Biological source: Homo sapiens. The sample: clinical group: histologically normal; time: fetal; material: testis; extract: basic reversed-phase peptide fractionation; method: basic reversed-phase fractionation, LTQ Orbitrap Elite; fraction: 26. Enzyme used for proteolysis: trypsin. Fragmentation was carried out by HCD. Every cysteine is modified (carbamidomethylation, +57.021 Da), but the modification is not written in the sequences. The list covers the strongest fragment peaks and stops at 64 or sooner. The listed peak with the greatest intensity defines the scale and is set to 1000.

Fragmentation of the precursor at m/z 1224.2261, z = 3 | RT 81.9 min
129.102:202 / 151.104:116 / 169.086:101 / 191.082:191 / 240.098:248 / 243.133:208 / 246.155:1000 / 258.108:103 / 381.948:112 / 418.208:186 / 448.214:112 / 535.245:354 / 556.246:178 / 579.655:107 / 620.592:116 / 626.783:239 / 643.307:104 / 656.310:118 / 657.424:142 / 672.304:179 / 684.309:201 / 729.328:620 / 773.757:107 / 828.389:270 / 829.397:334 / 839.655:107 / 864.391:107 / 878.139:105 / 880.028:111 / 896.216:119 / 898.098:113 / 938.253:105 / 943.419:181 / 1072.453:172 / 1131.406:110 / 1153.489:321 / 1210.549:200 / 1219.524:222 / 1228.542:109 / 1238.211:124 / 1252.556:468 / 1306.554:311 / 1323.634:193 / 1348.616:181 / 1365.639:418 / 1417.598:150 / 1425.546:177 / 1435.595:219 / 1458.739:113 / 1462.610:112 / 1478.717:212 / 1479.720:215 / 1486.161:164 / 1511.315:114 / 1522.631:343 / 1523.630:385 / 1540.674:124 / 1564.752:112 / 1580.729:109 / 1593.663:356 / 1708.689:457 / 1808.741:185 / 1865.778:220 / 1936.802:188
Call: [Carbamyl]-FLNEHPGGEEVLLEQAGVDASESFEDVGHSSDAR [near certain, 99%]
PTMs: carbamylation on the N-terminus
Chemical formula: C155H232N44O60
Monoisotopic mass: 3669.6455 Da
Error: +3.0 ppm
Bonds covered: 21 of 33
Protein match: Cytochrome b5 type B (CYB5B, O43169)
Species: Homo sapiens
Stretches of unproven order: L2-N3, E4-H5, P6-E10, E14-V18, S31-D32, A33-R34
Fragment ions:
129.102:202 (n/a) / 151.104:116 (n/a) / 169.086:101 (n/a) / 191.082:191 (b1) / 240.098:248 (EQ-H2O internal) / 243.133:208 (LE internal) / 246.155:1000 (y2) / 258.108:103 (EQ internal) / 381.948:112 (n/a) / 418.208:186 (b3) / 448.214:112 (y4) / 535.245:354 (y5) / 556.246:178 (n/a) / 579.655:107 (n/a) / 620.592:116 (n/a) / 626.783:239 (b11²⁺) / 643.307:104 (n/a) / 656.310:118 (a5) / 657.424:142 (n/a) / 672.304:179 (y6) / 684.309:201 (b5) / 729.328:620 (y7) / 773.757:107 (n/a) / 828.389:270 (y8) / 829.397:334 (n/a) / 839.655:107 (n/a) / 864.391:107 (n/a) / 878.139:105 (n/a) / 880.028:111 (n/a) / 896.216:119 (n/a) / 898.098:113 (n/a) / 938.253:105 (n/a) / 943.419:181 (y9) / 1072.453:172 (y10) / 1131.406:110 (n/a) / 1153.489:321 (b10) / 1210.549:200 (n/a) / 1219.524:222 (y11) / 1228.542:109 (n/a) / 1238.211:124 (n/a) / 1252.556:468 (b11) / 1306.554:311 (y12) / 1323.634:193 (n/a) / 1348.616:181 (b12-NH3) / 1365.639:418 (b12) / 1417.598:150 (y13-H2O) / 1425.546:177 (n/a) / 1435.595:219 (y13) / 1458.739:113 (n/a) / 1462.610:112 (n/a) / 1478.717:212 (b13) / 1479.720:215 (b13 13C) / 1486.161:164 (n/a) / 1511.315:114 (n/a) / 1522.631:343 (y14) / 1523.630:385 (y14 13C) / 1540.674:124 (n/a) / 1564.752:112 (n/a) / 1580.729:109 (n/a) / 1593.663:356 (y15) / 1708.689:457 (y16) / 1808.741:185 (n/a) / 1865.778:220 (n/a) / 1936.802:188 (n/a)